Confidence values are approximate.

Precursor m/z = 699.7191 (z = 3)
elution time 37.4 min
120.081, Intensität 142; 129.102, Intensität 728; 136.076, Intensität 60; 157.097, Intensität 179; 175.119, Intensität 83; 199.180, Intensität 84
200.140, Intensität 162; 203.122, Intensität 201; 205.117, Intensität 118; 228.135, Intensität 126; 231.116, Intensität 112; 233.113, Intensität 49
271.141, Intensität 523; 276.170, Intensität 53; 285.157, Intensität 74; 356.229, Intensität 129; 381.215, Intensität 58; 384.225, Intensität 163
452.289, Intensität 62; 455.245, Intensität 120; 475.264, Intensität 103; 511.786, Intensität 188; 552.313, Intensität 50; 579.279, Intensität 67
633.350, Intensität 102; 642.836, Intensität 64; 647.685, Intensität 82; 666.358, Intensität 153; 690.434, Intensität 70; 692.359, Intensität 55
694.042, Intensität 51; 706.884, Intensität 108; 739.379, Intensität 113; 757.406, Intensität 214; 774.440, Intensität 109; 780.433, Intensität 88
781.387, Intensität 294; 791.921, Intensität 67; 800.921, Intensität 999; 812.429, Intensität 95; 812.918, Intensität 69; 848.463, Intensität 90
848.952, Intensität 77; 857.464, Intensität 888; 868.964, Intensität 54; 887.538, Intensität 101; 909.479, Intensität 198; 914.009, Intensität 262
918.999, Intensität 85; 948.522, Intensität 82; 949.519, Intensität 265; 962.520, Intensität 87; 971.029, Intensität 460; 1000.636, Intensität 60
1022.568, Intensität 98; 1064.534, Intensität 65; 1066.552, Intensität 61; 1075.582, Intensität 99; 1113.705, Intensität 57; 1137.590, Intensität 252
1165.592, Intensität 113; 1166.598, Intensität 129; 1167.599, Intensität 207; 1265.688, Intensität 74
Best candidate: GVNLLSTFKDIKDNYTIR [0.99]
Monoisotopic mass: 2096.1266 Da
Intensity explained: 72%
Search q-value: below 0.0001
Precursor neutral mass: 2096.135 Da
Ions assigned: 175.119 [y1 +R], 552.313 [y4 +YTI], 666.358 [y5 +N], 781.387 [y6 +D], 909.479 [y7 +K], 455.245 [y7²⁺], 1022.568 [y8 +I], 511.786 [y8²⁺], 1137.590 [y9 +D], 1265.688 [y10 +K], 633.350 [y10²⁺], 706.884 [y11²⁺ +F], 757.406 [y12²⁺ +T], 800.921 [y13²⁺ +S], 857.464 [y14²⁺ +L], 914.009 [y15²⁺ +L], 971.029 [y16²⁺ +N], 647.685 [y16³⁺], 157.097 [b2 +GV], 271.141 [b3 +N], 384.225 [b4 +L], 1075.582 [b10], 791.921 [y13-H2O²⁺], 848.463 [y14-H2O²⁺], 848.952 [y14-NH3²⁺], 962.520 [y16-NH3²⁺], 129.102 [a2], 356.229 [a4], 694.042 [prec-NH3³⁺], 200.140 [NL-CO internal], 228.135 [NL internal], 276.170 [FK internal], 120.081 [F immonium], 136.076 [Y immonium]

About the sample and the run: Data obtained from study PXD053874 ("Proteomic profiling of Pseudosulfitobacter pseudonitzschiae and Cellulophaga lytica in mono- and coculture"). Species in the dataset: Cellulophaga lytica and Pseudosulfitobacter pseudonitzschiae. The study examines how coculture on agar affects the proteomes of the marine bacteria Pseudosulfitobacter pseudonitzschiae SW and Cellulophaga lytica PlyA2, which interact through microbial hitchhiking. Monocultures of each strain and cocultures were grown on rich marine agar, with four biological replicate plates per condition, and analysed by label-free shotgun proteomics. Experimental condition: material: cells from agar colonies; medium: RMAR agar (1.2% agar). Protease used: trypsin. The measurements used Orbitrap Exploris 480 as the mass spectrometer and HCD for fragmentation.